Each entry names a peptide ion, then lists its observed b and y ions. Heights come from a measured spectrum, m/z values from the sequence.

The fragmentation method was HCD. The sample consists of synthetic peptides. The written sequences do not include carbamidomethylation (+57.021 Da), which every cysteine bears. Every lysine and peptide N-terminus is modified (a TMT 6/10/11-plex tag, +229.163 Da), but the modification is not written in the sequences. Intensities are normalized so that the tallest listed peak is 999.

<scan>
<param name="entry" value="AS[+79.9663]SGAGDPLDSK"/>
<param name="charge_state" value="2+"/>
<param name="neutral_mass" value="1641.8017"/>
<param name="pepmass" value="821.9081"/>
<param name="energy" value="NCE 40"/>
<ms2>
<peak x="301.207" height="360" assignment="b1+"/>
<peak x="376.276" height="310" assignment="y1+"/>
<peak x="463.308" height="999" assignment="y2+"/>
<peak x="468.206" height="20" assignment="b2+"/>
<peak x="578.335" height="180" assignment="y3+"/>
<peak x="691.419" height="40" assignment="y4+"/>
<peak x="788.472" height="809" assignment="y5+"/>
<peak x="855.345" height="60" assignment="b7+"/>
<peak x="960.520" height="30" assignment="y7+"/>
<peak x="1088.578" height="20" assignment="y9+"/>
</ms2>
</scan>

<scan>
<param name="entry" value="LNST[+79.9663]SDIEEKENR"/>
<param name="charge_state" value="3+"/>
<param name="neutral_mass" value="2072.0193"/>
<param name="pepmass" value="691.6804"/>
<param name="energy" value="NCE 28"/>
<ms2>
<peak x="175.119" height="150" assignment="y1+"/>
<peak x="289.162" height="400" assignment="y2+"/>
<peak x="343.254" height="110" assignment="b1+"/>
<peak x="388.235" height="180" assignment="y4++"/>
<peak x="452.756" height="170" assignment="y5++"/>
<peak x="457.297" height="80" assignment="b2+"/>
<peak x="517.277" height="130" assignment="y6++"/>
<peak x="544.329" height="50" assignment="b3+"/>
<peak x="573.819" height="999" assignment="y7++"/>
<peak x="631.333" height="60" assignment="y8++"/>
<peak x="674.849" height="559" assignment="y9++"/>
<peak x="892.940" height="120" assignment="b11++"/>
<peak x="927.402" height="160" assignment="b6+"/>
<peak x="949.961" height="70" assignment="b12++"/>
</ms2>
</scan>

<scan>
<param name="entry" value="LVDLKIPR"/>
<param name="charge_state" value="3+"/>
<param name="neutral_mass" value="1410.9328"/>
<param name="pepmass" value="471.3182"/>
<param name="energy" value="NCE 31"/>
<ms2>
<peak x="175.119" height="80" assignment="y1+"/>
<peak x="272.172" height="70" assignment="y2+"/>
<peak x="343.254" height="50" assignment="b1+"/>
<peak x="371.760" height="10" assignment="y4++"/>
<peak x="385.256" height="10" assignment="y3+"/>
<peak x="428.303" height="999" assignment="y5++"/>
<peak x="442.323" height="20" assignment="b2+"/>
<peak x="485.816" height="20" assignment="y6++"/>
<peak x="514.349" height="330" assignment="b5++"/>
<peak x="535.350" height="80" assignment="y7++"/>
<peak x="557.350" height="519" assignment="b3+"/>
<peak x="570.891" height="360" assignment="b6++"/>
<peak x="670.434" height="10" assignment="b4+"/>
</ms2>
</scan>

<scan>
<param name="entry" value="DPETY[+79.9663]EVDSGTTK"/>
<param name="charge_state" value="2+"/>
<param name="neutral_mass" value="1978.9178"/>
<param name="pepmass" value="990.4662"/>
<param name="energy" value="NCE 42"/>
<ms2>
<peak x="345.197" height="999" assignment="b1+"/>
<peak x="376.276" height="230" assignment="y1+"/>
<peak x="442.250" height="40" assignment="b2+"/>
<peak x="477.323" height="120" assignment="y2+"/>
<peak x="571.292" height="140" assignment="b3+"/>
<peak x="578.371" height="60" assignment="y3+"/>
<peak x="635.393" height="80" assignment="y4+"/>
<peak x="672.340" height="60" assignment="b4+"/>
<peak x="722.425" height="210" assignment="y5+"/>
<peak x="837.452" height="90" assignment="y6+"/>
<peak x="915.370" height="20" assignment="b5+"/>
<peak x="936.520" height="40" assignment="y7+"/>
<peak x="1044.412" height="40" assignment="b6+"/>
<peak x="1065.562" height="30" assignment="y8+"/>
<peak x="1143.481" height="10" assignment="b7+"/>
<peak x="1258.508" height="20" assignment="b8+"/>
<peak x="1635.735" height="10" assignment="y12+"/>
</ms2>
</scan>

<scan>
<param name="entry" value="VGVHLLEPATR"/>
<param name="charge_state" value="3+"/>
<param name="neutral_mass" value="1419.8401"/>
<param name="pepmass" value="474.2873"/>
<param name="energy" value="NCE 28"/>
<ms2>
<peak x="175.119" height="30" assignment="y1+"/>
<peak x="222.632" height="40" assignment="y4++"/>
<peak x="311.697" height="999" assignment="b4++"/>
<peak x="347.204" height="10" assignment="y3+"/>
<peak x="368.239" height="529" assignment="b5++"/>
<peak x="386.260" height="20" assignment="b2+"/>
<peak x="400.237" height="10" assignment="y7++"/>
<peak x="424.781" height="170" assignment="b6++"/>
<peak x="444.257" height="450" assignment="y4+"/>
<peak x="468.767" height="60" assignment="y8++"/>
<peak x="485.328" height="320" assignment="b3+"/>
<peak x="489.303" height="270" assignment="b7++"/>
<peak x="573.299" height="210" assignment="y5+"/>
<peak x="622.387" height="160" assignment="b4+"/>
<peak x="686.383" height="300" assignment="y6+"/>
<peak x="735.471" height="10" assignment="b5+"/>
<peak x="799.467" height="100" assignment="y7+"/>
</ms2>
</scan>